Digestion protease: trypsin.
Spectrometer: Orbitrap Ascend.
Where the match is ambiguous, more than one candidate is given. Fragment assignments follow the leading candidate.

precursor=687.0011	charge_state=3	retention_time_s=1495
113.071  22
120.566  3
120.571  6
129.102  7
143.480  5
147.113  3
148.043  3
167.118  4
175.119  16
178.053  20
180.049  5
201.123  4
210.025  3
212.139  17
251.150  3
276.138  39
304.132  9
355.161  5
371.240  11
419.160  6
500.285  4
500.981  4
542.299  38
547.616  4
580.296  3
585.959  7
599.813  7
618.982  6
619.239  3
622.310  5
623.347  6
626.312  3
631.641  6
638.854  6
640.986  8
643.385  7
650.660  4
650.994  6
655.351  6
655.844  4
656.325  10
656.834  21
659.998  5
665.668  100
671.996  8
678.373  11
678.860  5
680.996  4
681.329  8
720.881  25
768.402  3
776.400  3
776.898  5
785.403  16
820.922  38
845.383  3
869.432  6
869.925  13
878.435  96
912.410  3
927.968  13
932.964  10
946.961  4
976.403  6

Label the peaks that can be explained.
[(175.119, "y1"), (371.240, "y3"), (500.285, "y4"), (542.299, "y9^2"), (599.813, "y10^2"), (656.834, "y11^2"), (720.881, "y12^2"), (785.403, "y13^2"), (820.922, "y14^2"), (547.616, "y14^3"), (878.435, "y15^2"), (585.959, "y15^3"), (927.968, "y16^2"), (618.982, "y16^3"), (304.132, "b2"), (419.160, "b3"), (619.239, "b5"), (976.403, "b8"), (768.402, "y6-NH3"), (776.400, "y13-H2O^2"), (869.432, "y15-H2O^2"), (869.925, "y15-NH3^2"), (355.161, "b3-CH4SO"), (912.410, "b8-CH4SO"), (276.138, "a2"), (665.668, "precursor-CH4SO^3"), (680.996, "precursor-H2O^3"), (681.329, "precursor-NH3^3"), (776.898, "y13-H2O^2 isotope")]

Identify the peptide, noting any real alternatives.
1) [+57.0215]-M[+15.9949]VDAEKNDANIREEPVR [0.90]